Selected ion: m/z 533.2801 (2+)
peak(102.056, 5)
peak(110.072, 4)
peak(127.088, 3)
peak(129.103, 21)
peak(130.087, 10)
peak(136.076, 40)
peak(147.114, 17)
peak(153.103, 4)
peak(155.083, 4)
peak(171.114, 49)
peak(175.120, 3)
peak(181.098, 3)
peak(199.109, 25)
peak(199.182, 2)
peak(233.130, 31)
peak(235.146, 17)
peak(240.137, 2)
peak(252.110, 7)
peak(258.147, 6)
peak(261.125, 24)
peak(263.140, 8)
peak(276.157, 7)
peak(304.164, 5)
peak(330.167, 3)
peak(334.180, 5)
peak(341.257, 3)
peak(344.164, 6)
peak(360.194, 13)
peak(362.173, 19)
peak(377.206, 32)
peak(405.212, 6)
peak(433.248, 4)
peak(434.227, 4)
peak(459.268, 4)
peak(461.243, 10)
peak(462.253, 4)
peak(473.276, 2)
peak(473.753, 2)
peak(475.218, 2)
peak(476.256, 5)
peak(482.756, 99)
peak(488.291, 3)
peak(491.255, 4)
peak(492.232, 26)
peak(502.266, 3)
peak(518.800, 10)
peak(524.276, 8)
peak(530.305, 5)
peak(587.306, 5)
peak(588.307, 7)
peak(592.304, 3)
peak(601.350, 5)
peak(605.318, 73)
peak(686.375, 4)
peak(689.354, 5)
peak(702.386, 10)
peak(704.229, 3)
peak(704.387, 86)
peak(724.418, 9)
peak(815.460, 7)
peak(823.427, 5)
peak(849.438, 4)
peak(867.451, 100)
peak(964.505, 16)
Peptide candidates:
1) TPYVIDTEK: 99%
Theoretical neutral mass: 1064.5390 Da; Precursor mass error: +6.2 ppm; Intensity explained: 87%; Bonds covered: 8 of 8; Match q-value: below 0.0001; From protein: NADH:ubiquinone reductase (H+-translocating) (DEACI_0615, A0A8S0WF70); Position in protein: 627-635; Species: Acididesulfobacillus acetoxydans; Precursor neutral mass: 1064.546 Da
Peak identities: 147.114 -> y1; 276.157 -> y2; 377.206 -> y3; 492.232 -> y4; 605.318 -> y5; 704.387 -> y6; 867.451 -> y7; 434.227 -> y7^2+; 964.505 -> y8; 482.756 -> y8^2+; 199.109 -> b2; 362.173 -> b3; 461.243 -> b4; 689.354 -> b6; 129.103 -> y1-18; 130.087 -> y1-17; 258.147 -> y2-18; 587.306 -> y5-18; 686.375 -> y6-18; 849.438 -> y7-18; 473.753 -> y8-18^2+; 181.098 -> b2-18; 344.164 -> b3-18; 171.114 -> a2; 334.180 -> a3; 433.248 -> a4; 524.276 -> precursor-18^2+; 233.130 -> int(PY-28); 235.146 -> int(YV-28); 261.125 -> int(PY); 263.140 -> int(YV); 330.167 -> int(IDT); 360.194 -> int(PYV); 473.276 -> int(PYVI); 491.255 -> int(YVID); 588.307 -> int(PYVID); 102.056 -> imm(E); 136.076 -> imm(Y)

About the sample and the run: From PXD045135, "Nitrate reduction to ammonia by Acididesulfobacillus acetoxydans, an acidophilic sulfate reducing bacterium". Sample source (organism): Acididesulfobacillus acetoxydans. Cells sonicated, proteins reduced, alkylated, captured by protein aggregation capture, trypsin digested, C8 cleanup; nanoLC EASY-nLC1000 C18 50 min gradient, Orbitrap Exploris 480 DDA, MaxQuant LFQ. Sample details: strain: DSM 29876; material: cells; medium: anoxic basal medium with glycerol and yeast extract; time: mid-exponential phase; treatment: sulfate as electron acceptor (20 mM sulfate). Digestion protease: trypsin. Measured on Orbitrap Exploris 480 (HCD).